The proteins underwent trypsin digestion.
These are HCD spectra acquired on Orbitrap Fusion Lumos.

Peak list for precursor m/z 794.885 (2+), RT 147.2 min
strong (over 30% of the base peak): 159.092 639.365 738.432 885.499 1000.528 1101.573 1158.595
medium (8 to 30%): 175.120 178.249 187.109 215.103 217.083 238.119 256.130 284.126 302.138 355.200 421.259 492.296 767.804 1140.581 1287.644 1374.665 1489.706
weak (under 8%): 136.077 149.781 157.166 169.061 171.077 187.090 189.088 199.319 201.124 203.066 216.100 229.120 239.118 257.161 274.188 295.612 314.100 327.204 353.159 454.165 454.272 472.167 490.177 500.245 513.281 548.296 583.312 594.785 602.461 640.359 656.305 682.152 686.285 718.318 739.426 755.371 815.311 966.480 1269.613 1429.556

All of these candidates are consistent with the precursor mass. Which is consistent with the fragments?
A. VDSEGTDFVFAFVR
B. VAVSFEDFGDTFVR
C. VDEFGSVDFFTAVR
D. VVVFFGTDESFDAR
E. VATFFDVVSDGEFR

A - VDSEGTDFVFAFVR.

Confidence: firm
Peak labels: 175.120 y1+, 187.109 a2+, 189.088 internal SE-CO, 203.066 internal DS, 215.103 b2+, 217.083 internal SE, 257.161 y2-NH3+, 274.188 y2+, 284.126 b3-H2O+, 302.138 b3+, 421.259 y3+, 492.296 y4+, 639.365 y5+, 738.432 y6+, 885.499 y7+, 1000.528 y8+, 1101.573 y9+, 1140.581 y10-H2O+, 1158.595 y10+, 1269.613 y11-H2O+, 1287.644 y11+, 1374.665 y12+, 1489.706 y13+